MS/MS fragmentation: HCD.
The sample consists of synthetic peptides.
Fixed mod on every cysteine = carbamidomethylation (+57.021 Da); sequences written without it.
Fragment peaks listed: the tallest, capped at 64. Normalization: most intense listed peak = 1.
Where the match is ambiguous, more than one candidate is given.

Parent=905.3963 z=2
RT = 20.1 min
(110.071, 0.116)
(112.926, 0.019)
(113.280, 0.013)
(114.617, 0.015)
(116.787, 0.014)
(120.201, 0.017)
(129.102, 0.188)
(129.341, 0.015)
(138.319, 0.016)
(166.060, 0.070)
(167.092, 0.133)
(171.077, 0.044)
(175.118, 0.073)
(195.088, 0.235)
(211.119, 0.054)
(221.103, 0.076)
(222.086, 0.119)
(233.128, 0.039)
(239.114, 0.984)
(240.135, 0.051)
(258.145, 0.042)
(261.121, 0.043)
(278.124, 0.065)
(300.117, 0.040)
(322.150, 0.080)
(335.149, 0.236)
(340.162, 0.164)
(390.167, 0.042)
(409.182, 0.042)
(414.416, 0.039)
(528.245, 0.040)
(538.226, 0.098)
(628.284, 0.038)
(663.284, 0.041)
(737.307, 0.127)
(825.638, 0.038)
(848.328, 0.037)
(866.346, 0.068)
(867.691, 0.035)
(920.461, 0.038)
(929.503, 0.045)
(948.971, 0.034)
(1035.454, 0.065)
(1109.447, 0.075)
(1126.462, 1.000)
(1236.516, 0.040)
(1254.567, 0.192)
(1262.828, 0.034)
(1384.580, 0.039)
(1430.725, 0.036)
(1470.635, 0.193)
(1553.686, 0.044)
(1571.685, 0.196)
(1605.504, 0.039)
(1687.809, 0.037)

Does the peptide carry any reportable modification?
Nope.

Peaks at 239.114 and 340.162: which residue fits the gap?
The difference is 101.048, which corresponds to threonine (T), residue mass 101.048.

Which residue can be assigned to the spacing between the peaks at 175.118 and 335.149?
It works out to 160.031, which fits cysteine (C) with carbamidomethylation (residue mass 160.031).

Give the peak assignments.
175.118: y1 +R
335.149: y2 +C
737.307: y5 +CLE
866.346: y6 +E
1126.462: y8 +PY
1254.567: y9 +K
1470.635: y11 +SE
1571.685: y12 +T
239.114: b2 +TH
340.162: b3 +T
848.328: y6-H2O
1109.447: y8-NH3
1553.686: y12-H2O
221.103: b2-H2O
322.150: b3-H2O
409.182: b4-H2O
538.226: b5-H2O
528.245: b9-H2O++
211.119: a2
233.128: PY-CO internal
240.135: EK-H2O internal
258.145: EK internal
261.121: PY internal
390.167: PYE internal
663.284: PYECL internal
110.071: imm(H)

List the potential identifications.
1. THTSEKPYECLECR [confident]

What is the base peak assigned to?
The peak at m/z 1126.462 comes from y8, that is, the last 8 residues (PYECLECR), charge 1+.

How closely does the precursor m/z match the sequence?
The m/z should be 905.3984 in theory, so the error is -2.3 ppm.